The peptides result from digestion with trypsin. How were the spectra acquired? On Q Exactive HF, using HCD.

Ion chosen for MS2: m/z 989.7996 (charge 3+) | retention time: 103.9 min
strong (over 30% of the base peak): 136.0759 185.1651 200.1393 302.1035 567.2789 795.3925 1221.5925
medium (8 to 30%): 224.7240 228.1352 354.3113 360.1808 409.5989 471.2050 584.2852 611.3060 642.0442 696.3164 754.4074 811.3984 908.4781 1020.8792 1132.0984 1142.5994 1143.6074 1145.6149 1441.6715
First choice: NLPNQMIEQMQQAGYPSEIVEEYQK
Match probability: 0.90
Formula: C128H199N33O44S2; Mass error: -0.7 ppm; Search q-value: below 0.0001; Protein: Peptidyl-prolyl cis-trans isomerase (BSQ49_08180, A0A3S6QV64); Taxon: Liquorilactobacillus hordei; Stretches of unproven order: N1-L2, P3-Q5, M6-I7, E8-A13, G14-Y15, P16-E18, E21-K25
What each peak is: {"y10": 1221.59, "immonium Y": 136.08, "y6": 795.39, "a2": 200.14, "b5": 567.28, "y10++": 611.31, "y12": 1441.67, "y5": 696.32, "int PNQMI": 584.29, "b7": 811.40, "y7": 908.48, "b2": 228.14}